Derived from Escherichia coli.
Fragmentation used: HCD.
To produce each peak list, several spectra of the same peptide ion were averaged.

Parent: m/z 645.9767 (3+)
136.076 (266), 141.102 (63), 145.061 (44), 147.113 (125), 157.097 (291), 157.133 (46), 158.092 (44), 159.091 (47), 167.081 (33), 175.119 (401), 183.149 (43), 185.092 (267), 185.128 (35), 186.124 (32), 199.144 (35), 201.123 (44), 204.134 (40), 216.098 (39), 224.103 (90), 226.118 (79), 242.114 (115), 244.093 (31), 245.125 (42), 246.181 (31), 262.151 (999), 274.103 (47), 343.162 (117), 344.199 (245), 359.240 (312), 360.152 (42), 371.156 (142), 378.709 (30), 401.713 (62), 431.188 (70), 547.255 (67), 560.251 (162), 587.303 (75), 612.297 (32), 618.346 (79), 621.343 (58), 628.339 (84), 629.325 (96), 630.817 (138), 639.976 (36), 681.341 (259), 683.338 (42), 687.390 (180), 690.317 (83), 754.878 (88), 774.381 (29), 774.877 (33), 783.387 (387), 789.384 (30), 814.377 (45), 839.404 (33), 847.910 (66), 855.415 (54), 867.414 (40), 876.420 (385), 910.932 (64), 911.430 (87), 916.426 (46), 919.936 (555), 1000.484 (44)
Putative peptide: PSGEGFTSGVTNN(+0.98)GRDALR (confidence 0.99)
Modifications: deamidation on N13
Molecular formula: C79H126N26O31
Monoisotopic mass: 1934.9082 Da
Cleavages seen: 12 of 18
Source protein: Outer membrane porin C (ompC, P06996)
Stretches of unproven order: G9-N12, G14-D16, A17-L18
Matched peaks: 145.061 (int. SG), 157.097 (a2), 157.133 (int. AL-CO), 158.092 (y1-NH3), 167.081 (b2-H2O), 175.119 (y1), 185.092 (b2), 185.128 (int. AL), 201.123 (int. VT), 216.098 (int. TN), 224.103 (b3-H2O), 242.114 (b3), 244.093 (int. GEG), 274.103 (int. SGE), 343.162 (a4), 344.199 (y6²⁺), 359.240 (y3), 371.156 (b4), 401.713 (y7²⁺), 587.303 (y11²⁺), 630.817 (y12²⁺), 639.976 (precursor-H2O³⁺), 681.341 (y13²⁺), 687.390 (y6), 754.878 (y14²⁺), 774.381 (y15-H2O²⁺), 774.877 (y15-NH3²⁺), 783.387 (y15²⁺), 847.910 (y16²⁺), 867.414 (y17-H2O²⁺), 876.420 (y17²⁺), 910.932 (y18-H2O²⁺), 911.430 (y18-NH3²⁺), 919.936 (y18²⁺), 1000.484 (y9-NH3)